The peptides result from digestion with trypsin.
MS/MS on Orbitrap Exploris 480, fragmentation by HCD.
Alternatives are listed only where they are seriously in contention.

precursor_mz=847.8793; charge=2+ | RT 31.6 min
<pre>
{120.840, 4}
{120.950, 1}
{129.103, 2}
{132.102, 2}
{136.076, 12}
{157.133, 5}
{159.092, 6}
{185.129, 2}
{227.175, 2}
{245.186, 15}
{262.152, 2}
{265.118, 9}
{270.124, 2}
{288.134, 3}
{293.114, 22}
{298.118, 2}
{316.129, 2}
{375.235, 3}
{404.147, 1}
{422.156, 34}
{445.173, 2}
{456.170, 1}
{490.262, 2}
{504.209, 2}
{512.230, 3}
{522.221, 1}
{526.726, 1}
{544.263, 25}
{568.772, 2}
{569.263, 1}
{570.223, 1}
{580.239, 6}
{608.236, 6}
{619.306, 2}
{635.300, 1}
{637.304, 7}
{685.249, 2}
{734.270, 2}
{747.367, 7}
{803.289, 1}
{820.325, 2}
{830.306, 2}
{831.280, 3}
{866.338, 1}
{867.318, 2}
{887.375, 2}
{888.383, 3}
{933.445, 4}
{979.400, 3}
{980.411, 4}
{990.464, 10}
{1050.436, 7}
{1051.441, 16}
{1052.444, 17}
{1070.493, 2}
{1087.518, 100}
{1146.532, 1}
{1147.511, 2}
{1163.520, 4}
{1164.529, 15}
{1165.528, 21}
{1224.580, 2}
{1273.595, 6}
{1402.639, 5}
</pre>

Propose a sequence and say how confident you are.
{"YEEWPGWQEDISR": "confident"}

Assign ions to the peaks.
- 262.15: y2
- 375.24: y3
- 490.26: y4
- 619.31: y5
- 747.37: y6
- 933.45: y7
- 990.46: y8
- 1087.52: y9
- 544.26: y9²⁺
- 1273.60: y10
- 637.30: y10²⁺
- 1402.64: y11
- 293.11: b2
- 422.16: b3
- 608.24: b4
- 1070.49: y9-NH3
- 404.15: b3-H2O
- 265.12: a2
- 580.24: a4
- 288.13: int EW-CO
- 298.12: int EW-H2O
- 316.13: int EW
- 445.17: int EEW
- 136.08: immonium Y
- 159.09: immonium W

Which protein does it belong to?
Adenylosuccinate synthetase (purA, A0A1M6D4E7, Desulfofundulus thermosubterraneus), residues 370 to 382.

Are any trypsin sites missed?
The peptide contains none.